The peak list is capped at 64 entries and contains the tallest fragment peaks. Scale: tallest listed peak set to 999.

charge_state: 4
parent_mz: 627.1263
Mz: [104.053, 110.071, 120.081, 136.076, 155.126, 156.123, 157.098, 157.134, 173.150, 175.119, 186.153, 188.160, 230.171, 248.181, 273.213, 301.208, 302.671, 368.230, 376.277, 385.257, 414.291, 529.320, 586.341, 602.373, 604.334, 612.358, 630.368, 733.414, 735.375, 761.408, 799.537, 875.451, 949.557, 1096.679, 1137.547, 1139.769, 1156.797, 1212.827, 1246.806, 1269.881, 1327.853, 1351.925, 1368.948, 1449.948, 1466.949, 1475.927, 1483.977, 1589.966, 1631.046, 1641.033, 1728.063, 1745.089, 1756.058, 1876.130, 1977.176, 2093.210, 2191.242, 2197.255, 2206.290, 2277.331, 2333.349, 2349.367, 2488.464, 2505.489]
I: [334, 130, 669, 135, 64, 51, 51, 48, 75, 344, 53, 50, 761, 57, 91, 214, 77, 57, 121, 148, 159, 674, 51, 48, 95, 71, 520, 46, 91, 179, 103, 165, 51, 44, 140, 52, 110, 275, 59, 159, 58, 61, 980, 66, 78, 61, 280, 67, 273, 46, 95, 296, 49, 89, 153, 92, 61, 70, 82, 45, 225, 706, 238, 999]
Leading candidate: (+229.16)-ALDTMNFDVIK(+229.16)GK(+229.16)PIR
Match probability: 0.99
Formula: C105[13C]12H196N25[15N]3O29S
Precursor error: +0.1 ppm
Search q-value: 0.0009
Residues the ladder does not order: G12-K13, P14-I15
Matched peaks:
- 175.119: y1
- 385.257: y3
- 799.537: y5
- 1156.797: y6
- 1269.881: y7
- 1368.948: y8
- 1483.977: y9
- 1631.046: y10
- 1745.089: y11
- 1876.130: y12
- 1977.176: y13
- 301.208: b1
- 414.291: b2
- 529.320: b3
- 630.368: b4
- 761.408: b5
- 875.451: b6
- 1137.547: b8
- 368.230: y3-17
- 1139.769: y6-17
- 1351.925: y8-17
- 1466.949: y9-17
- 1728.063: y11-17
- 612.358: b4-18
- 273.213: a1
- 602.373: a4
- 733.414: a5
- 2505.489: precursor
- 104.053: imm M
- 120.081: imm F
- 230.171: whole tag

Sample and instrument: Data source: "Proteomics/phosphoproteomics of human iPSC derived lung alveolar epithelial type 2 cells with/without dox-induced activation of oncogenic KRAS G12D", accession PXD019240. Source species: Homo sapiens. Sample conditions: strain: iPSC line with NKX2-1 GFP and SFTPC tdTomato reporters; material: iPSC-derived alveolar epithelial type 2 cells; genotype: doxycycline-inducible KRAS G12D in AAVS1; extract: whole proteome; tmt mix: doxycycline vs vehicle. Cleavage enzyme: trypsin. The spectra were recorded on Q Exactive HF-X. Fragment m/z values are singly charged equivalents where a charge could be assigned, and as recorded otherwise.